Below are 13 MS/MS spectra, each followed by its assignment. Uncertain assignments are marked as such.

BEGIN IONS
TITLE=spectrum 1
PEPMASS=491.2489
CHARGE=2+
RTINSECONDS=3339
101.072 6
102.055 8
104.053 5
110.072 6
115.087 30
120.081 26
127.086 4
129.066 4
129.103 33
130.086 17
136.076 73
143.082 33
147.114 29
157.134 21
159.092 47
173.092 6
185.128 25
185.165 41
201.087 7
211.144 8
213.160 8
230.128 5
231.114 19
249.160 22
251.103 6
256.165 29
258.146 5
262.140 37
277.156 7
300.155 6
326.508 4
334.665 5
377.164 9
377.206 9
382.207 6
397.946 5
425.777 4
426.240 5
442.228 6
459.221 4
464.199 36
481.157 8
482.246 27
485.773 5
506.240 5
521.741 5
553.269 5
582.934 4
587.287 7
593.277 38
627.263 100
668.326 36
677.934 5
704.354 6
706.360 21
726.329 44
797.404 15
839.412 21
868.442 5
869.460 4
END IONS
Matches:
1. AALVYSDDK, 99%
Interpreted peaks: 627.263: y5, 136.076: imm. Y, 726.329: y6, 185.165: internal LV-CO, 262.140: y2, 464.199: y4, 129.103: y1-H2O, 143.082: b2, 115.087: a2, 256.165: b3, 147.114: y1, 482.246: precursor-H2O^2, 185.128: internal AL, 157.134: internal AL-CO, 839.412: y7, 130.086: y1-NH3, 377.164: y3, 213.160: internal LV, 481.157: internal YSDD, 251.103: internal YS

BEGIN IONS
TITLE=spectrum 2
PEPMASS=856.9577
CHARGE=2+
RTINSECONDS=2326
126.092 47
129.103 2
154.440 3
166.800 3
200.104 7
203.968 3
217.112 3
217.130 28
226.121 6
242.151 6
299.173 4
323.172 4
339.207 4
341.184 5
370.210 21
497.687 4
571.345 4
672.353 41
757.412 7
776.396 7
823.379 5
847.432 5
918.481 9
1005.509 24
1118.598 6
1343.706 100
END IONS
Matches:
1. GAAK(ac)PQLSAAQLQMEK, 75%
2. (ac)-GAAKPQLSAAQLQMEK, 10%
Interpreted peaks (first sequence): 1343.706: y12, 126.092: imm. K(ac)-NH3, 672.353: y12^2, 1005.509: y9, 370.210: b4, 918.481: y8, 757.412: y13^2, 200.104: b3, 776.396: y6, 242.151: internal AK(ac), 1118.598: y10, 226.121: internal PQ, 847.432: y7, 339.207: internal AK(ac)P, 129.103: y1-H2O

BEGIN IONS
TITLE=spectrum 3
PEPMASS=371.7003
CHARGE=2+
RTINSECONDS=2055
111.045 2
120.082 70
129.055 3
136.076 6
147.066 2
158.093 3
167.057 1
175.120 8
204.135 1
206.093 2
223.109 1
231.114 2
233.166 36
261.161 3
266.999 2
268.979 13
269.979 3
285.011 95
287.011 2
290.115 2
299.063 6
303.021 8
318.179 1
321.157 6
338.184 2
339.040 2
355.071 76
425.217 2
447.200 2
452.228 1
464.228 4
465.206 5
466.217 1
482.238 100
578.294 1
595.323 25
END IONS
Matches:
1. FLGSYR, 99%
Interpreted peaks: 482.238: y4, 120.082: imm. F, 233.166: a2, 595.323: y5, 175.120: y1, 136.076: imm. Y, 321.157: y2-NH3, 464.228: y4-H2O, 261.161: b2, 158.093: y1-NH3, 425.217: y3, 338.184: y2, 578.294: y5-NH3, 318.179: b3

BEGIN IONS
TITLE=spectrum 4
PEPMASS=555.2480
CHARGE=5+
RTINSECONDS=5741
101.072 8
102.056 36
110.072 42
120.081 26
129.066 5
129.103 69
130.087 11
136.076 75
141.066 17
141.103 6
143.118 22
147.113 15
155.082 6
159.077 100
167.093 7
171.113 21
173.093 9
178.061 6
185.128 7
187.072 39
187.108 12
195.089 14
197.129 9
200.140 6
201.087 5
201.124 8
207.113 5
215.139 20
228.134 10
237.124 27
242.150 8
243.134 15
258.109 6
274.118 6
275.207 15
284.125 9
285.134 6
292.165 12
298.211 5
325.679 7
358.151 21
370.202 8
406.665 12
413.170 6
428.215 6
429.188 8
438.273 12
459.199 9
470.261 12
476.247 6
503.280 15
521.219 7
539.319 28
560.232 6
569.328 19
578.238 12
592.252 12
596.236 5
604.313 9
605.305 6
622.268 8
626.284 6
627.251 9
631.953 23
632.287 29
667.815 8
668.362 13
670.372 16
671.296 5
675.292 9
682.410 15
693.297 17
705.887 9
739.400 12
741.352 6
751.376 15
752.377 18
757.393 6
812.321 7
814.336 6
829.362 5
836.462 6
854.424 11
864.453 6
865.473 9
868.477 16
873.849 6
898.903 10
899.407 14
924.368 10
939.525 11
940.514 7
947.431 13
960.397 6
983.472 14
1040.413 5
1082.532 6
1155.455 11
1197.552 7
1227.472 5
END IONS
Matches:
1. N(deam)ATYGHYAPGEEFHDVEDAETYKK, 99%
Interpreted peaks: 159.077: a2, 136.076: imm. Y, 129.103: y1-H2O, 110.072: imm. H, 187.072: b2, 102.056: imm. E, 632.287: y16^3 13C, 539.319: y4, 120.081: imm. F, 631.953: y16^3, 358.151: internal YGH, 147.113: y1, 275.207: y2, 899.407: y15^2 13C, 983.472: y8, 668.362: y5, 947.431: y16^2, 739.400: y6, 438.273: y3, 854.424: y7, 130.087: y1-NH3, 898.903: y15^2, 459.199: internal TYGH, 627.251: b6-H2O, 284.125: internal PGE, 667.815: y11^2, 429.188: internal GHYA, 370.202: y6^2, 325.679: y5-H2O^2, 1197.552: y10, 741.352: y12^2, 413.170: internal PGEE, 560.232: internal PGEEF, 1082.532: y9

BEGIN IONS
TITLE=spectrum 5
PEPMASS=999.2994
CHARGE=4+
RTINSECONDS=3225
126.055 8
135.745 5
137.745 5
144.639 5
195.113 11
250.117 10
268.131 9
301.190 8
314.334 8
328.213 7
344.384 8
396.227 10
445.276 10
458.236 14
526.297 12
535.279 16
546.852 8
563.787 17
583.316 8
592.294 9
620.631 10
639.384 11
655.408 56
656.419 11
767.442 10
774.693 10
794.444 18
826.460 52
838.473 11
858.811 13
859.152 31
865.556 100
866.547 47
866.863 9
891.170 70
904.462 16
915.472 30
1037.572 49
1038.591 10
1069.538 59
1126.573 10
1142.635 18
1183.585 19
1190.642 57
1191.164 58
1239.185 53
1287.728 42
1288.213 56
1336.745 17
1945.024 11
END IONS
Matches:
1. AAALQALQAQAPTSPPPPPPPLKAEQ(deam)EEEGLPLPLANIK, 80%
2. AAALQALQAQAPTSPPPPPPPLKAEQEEEGLPLPLANIK isolated at M+1, 5%
Interpreted peaks (first sequence): 865.556: y8, 1191.164: y22^2, 1288.213: y24^2, 655.408: y6, 1037.572: b11, 859.152: y24^3, 1142.635: y21^2, 794.444: y22^3, 1336.745: y25^2, 526.297: b6, 639.384: b7, 195.113: internal PP, 838.473: b9, 767.442: b8, 445.276: y4, 396.227: internal PLAN, 328.213: y6^2

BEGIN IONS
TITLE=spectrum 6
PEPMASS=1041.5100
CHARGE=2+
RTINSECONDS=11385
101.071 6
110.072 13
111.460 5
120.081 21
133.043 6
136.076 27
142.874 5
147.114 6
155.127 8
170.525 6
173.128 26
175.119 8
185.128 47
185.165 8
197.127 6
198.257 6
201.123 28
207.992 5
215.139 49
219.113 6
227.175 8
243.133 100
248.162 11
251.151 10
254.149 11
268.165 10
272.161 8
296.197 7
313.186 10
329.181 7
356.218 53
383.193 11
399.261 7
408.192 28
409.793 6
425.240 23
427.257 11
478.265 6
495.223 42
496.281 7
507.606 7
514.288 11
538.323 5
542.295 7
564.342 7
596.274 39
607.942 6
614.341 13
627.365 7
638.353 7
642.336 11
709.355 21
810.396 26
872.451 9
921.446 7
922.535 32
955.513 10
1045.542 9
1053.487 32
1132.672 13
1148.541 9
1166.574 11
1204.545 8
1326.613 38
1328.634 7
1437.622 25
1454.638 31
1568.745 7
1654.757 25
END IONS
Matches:
1. LELASLQ(deam)C(cam)LNETLTSC(cam)TK, 70%
2. LELASLQC(cam)LNETLTSC(cam)TK isolated at M+1, 30%
Interpreted peaks (first sequence): 243.133: b2, 356.218: b3, 215.139: a2, 185.128: internal LA, 495.223: y4, 596.274: y5, 1326.613: y11, 1053.487: y9, 201.123: internal SL, 408.192: y3, 810.396: y7, 173.128: internal SL-CO, 1437.622: y12-H2O, 709.355: y6, 514.288: b5, 1166.574: y10, 248.162: y2, 427.257: b4, 254.149: internal LAS-H2O, 272.161: internal LAS, 1568.745: y13, 399.261: a4, 627.365: b6, 921.446: y8-H2O, 496.281: b5-H2O, 133.043: imm. C(cam), 147.114: y1

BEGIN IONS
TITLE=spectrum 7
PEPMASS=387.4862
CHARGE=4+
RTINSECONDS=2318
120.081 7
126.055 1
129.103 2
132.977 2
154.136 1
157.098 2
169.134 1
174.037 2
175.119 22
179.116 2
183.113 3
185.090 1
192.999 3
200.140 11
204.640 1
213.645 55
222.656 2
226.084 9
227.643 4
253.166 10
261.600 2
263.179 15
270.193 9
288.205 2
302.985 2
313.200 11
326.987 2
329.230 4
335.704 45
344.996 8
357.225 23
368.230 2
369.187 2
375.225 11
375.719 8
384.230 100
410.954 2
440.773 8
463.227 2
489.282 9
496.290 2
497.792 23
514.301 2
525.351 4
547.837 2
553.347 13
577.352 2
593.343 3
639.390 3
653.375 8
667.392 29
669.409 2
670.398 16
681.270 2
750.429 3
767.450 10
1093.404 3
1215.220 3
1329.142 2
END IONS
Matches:
1. LRSPVNLPPELRR, 99%
Interpreted peaks: 384.230: y6^2, 335.704: y5^2, 667.392: b6, 357.225: b3, 497.792: y8^2, 175.119: y1, 670.398: y5, 553.347: b5, 375.225: y6-H2O^2, 767.450: y6, 253.166: b2-NH3, 489.282: y8-NH3^2, 270.193: b2, 653.375: y5-NH3, 440.773: y7^2, 375.719: y6-NH3^2, 329.230: a3, 227.643: b4^2, 525.351: a5, 593.343: internal PPELR, 750.429: y6-NH3, 639.390: a6, 222.656: y3^2, 496.290: internal PELR, 179.116: b3^2, 157.098: internal SP-CO, 185.090: internal SP

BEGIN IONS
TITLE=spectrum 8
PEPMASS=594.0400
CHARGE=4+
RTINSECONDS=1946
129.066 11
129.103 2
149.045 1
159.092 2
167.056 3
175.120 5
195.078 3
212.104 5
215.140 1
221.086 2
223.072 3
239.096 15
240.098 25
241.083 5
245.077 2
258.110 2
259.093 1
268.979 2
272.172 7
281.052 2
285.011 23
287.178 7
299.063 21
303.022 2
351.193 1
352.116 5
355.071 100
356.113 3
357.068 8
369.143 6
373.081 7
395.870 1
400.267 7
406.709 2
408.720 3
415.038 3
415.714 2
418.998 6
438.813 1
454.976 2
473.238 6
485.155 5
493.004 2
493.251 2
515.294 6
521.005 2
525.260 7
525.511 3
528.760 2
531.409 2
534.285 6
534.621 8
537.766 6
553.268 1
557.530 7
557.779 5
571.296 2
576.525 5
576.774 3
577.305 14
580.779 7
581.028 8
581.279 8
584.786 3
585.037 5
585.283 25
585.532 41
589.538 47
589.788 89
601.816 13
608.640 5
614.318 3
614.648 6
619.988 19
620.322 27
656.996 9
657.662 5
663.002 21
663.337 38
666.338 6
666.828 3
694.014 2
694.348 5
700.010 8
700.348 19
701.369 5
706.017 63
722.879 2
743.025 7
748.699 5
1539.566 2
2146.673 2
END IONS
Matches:
1. EQEEQERLEKEEQDRLER, 99%
Interpreted peaks: 589.788: precursor-NH3^4, 706.017: y16^3, 589.538: precursor-H2O^4, 663.337: y15^3 13C, 620.322: y14^3 13C, 240.098: b2-H2O, 663.002: y15^3, 619.988: y14^3, 577.305: y13^3, 601.816: y9^2, 534.621: y12^3 13C, 287.178: y4^2, 369.143: b3-H2O, 473.238: y7^2, 666.338: y10^2, 534.285: y12^3, 537.766: y8^2, 175.120: y1, 748.699: y17^3, 241.083: b2-NH3, 408.720: y6^2, 722.879: y11^2, 258.110: b2, 528.760: y8-H2O^2

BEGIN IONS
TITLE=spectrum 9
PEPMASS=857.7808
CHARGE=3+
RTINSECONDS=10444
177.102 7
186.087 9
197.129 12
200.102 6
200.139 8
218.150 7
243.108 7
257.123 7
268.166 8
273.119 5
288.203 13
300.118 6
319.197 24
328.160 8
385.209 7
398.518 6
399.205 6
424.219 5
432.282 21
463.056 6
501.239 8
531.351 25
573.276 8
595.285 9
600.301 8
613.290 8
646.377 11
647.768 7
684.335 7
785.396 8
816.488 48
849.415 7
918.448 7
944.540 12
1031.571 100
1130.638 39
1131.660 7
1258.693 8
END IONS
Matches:
1. GQGSSPVAMQK(carb)AQQVSQGLDVLTAK, 60%
2. (carb)-GQGSSPVAMQKAQQVSQGLDVLTAK, 35%
Interpreted peaks (first sequence): 1031.571: y10, 816.488: y8, 1130.638: y11, 531.351: y5, 319.197: y3, 432.282: y4, 944.540: y9, 197.129: internal PV, 646.377: y6, 186.087: b2, 595.285: b7-H2O, 200.139: y2-H2O, 613.290: b7, 328.160: internal AQQ, 268.166: internal PVA, 1258.693: y12, 243.108: b3, 218.150: y2, 257.123: internal QQ, 385.209: internal GLDV, 684.335: b8, 399.205: internal PVAM, 200.102: internal AQ, 273.119: internal QGS

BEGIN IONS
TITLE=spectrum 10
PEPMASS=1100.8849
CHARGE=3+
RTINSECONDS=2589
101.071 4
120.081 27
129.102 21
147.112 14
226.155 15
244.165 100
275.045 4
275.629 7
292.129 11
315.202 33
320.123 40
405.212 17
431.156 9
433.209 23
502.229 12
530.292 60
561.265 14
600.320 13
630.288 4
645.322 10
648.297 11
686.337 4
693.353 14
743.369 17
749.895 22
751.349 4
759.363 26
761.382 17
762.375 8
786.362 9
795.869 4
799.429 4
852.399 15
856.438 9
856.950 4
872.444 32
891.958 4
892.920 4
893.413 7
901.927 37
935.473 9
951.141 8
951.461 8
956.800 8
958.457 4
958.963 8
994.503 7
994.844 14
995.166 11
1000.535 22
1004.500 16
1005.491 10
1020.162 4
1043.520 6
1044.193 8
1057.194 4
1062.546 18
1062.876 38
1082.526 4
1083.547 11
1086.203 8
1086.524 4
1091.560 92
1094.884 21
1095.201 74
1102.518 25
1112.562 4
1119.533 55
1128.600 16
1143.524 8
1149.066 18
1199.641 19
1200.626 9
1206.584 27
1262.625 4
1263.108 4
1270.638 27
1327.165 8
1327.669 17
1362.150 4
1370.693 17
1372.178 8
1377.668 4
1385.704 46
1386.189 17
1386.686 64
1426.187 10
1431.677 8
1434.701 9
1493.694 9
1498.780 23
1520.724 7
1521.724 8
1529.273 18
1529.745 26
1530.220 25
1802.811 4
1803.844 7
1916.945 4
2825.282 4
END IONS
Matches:
1. SRTSVQ(deam)TEDDQLIAGQSARAIMAQLPQEQK, 60%
Interpreted peaks: 1095.201: precursor-NH3^3, 1385.704: y25^2, 1270.638: y23^2, 129.102: y1-H2O, 1094.884: precursor-H2O^3, 1529.273: y28^2, 743.369: b7-H2O, 761.382: b7, 1327.669: b25-H2O^2, 147.112: y1, 1520.724: y28-NH3^2, 101.071: imm. Q

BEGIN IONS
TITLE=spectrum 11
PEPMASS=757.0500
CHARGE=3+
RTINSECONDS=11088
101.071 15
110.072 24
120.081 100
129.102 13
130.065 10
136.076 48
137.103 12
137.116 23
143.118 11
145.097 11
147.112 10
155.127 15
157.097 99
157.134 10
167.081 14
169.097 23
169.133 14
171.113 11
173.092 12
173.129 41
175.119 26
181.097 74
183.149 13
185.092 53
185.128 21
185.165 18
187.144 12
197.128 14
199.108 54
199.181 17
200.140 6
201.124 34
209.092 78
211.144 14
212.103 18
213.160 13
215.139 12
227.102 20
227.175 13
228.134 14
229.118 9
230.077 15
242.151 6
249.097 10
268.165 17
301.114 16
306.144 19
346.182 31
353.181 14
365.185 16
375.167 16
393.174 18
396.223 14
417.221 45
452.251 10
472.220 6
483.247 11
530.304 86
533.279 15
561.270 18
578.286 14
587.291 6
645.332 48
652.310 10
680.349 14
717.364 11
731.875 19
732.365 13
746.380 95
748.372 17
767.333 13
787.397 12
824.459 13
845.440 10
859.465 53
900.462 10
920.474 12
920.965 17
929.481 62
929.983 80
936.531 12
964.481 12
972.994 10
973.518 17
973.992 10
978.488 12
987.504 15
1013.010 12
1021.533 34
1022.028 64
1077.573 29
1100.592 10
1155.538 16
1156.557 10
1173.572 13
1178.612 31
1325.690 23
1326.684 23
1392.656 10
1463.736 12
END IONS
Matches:
1. EPPSPAVQHFTFALTDLAGNR isolated at M+1, 90%
Interpreted peaks: 120.081: imm. F, 157.097: internal PS-CO, 746.380: y7, 530.304: y5, 929.983: y17^2 13C, 209.092: b2-H2O, 1022.028: y19^2 13C, 929.481: y17^2, 199.108: a2, 185.092: internal PS, 859.465: y8, 645.332: y6, 417.221: y4, 1021.533: y19^2, 201.124: internal DL-CO, 346.182: y3, 1178.612: y11, 1077.573: y10, 175.119: y1, 110.072: imm. H, 169.097: internal PA, 1326.684: y12 13C, 1325.690: y12, 185.128: internal AL, 227.102: b2, 731.875: y13^2, 306.144: b3-H2O, 393.174: b4-H2O, 561.270: b6-H2O, 920.965: y17-NH3^2, 268.165: internal PAV, 101.071: imm. Q, 197.128: internal LT-H2O, 680.349: internal PAVQHF, 396.223: internal PAVQ, 228.134: internal VQ, 167.081: internal PS-H2O, 353.181: internal PSPA, 1173.572: b11-H2O, 964.481: y18-NH3^2, 187.144: internal LT-CO, 787.397: y14-NH3^2, 215.139: internal LT, 920.474: y17-H2O^2, 1013.010: y19-NH3^2, 143.118: internal AV-CO, 171.113: internal AV, 157.134: internal AL-CO, 845.440: y15^2, 1392.656: b13-NH3, 452.251: internal PSPAV, 972.994: y18^2, 229.118: internal DL, 200.140: internal VQ-CO, 587.291: b11-H2O^2, 242.151: internal LAG

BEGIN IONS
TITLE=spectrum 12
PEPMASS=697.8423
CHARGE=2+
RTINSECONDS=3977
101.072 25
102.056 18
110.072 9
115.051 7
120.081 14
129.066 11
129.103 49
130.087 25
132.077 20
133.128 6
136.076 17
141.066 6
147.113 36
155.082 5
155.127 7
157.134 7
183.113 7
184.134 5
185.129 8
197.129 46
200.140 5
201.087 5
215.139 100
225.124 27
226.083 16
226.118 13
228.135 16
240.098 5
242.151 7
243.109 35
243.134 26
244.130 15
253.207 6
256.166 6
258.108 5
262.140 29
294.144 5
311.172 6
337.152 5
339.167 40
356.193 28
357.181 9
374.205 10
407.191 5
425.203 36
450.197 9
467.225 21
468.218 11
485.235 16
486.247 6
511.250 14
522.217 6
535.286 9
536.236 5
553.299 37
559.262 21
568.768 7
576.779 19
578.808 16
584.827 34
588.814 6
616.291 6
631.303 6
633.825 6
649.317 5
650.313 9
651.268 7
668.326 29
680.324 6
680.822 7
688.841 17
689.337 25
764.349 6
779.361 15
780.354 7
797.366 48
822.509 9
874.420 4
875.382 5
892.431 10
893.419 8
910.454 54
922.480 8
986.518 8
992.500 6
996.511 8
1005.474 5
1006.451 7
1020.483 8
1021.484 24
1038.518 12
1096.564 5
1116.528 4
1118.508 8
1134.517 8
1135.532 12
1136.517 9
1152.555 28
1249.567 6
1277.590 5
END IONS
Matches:
1. ELNQLEDKYDK, 99%
Interpreted peaks: 215.139: a2, 910.454: y7, 129.103: y1-H2O, 797.366: y6, 339.167: b3-H2O, 553.299: y4, 147.113: y1, 425.203: y3, 243.109: internal NQ, 262.140: y2, 668.326: y5, 356.193: internal LNQ, 1152.555: y9, 225.124: b2-H2O, 243.134: b2, 689.337: precursor-NH3^2, 130.087: y1-NH3, 101.072: imm. Q, 1021.484: y8-NH3, 467.225: b4-H2O, 576.779: y9^2, 102.056: a1, 136.076: imm. Y, 688.841: precursor-H2O^2, 485.235: b4, 228.135: internal LN, 244.130: y2-H2O, 779.361: y6-H2O, 511.250: y8-NH3^2, 1038.518: y8, 1135.532: y9-NH3, 650.313: y5-H2O, 535.286: y4-H2O, 357.181: b3, 893.419: y7-NH3, 242.151: internal QL, 522.217: internal DKYD, 536.236: internal EDKY, 200.140: internal LN-CO, 407.191: y3-H2O, 1116.528: b9-NH3

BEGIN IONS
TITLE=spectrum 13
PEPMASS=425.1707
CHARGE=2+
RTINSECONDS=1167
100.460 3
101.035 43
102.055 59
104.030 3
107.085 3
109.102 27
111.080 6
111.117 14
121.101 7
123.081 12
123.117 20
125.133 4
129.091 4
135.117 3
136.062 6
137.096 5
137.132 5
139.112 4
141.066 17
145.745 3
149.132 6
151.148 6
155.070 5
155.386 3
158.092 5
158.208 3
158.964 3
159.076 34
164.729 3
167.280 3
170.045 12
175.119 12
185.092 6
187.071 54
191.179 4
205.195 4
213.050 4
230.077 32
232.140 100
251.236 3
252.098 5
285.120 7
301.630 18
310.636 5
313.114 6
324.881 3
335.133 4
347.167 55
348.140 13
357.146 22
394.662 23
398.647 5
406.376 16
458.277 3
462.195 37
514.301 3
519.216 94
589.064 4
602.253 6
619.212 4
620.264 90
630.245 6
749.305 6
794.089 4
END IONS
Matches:
1. (carb)-GETGDDGR, 99%
Interpreted peaks: 232.140: y2, 519.216: y5, 620.264: y6, 102.055: imm. E, 347.167: y3, 101.035: b1, 462.195: y4, 159.076: internal TG, 230.077: b2, 301.630: y6-H2O^2, 141.066: internal TG-H2O, 175.119: y1, 313.114: b3-H2O, 749.305: y7, 602.253: y6-H2O, 158.092: y1-NH3, 310.636: y6^2

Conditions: Organism(s): Homo sapiens. For digestion, trypsin was used. Ions fragmented via HCD.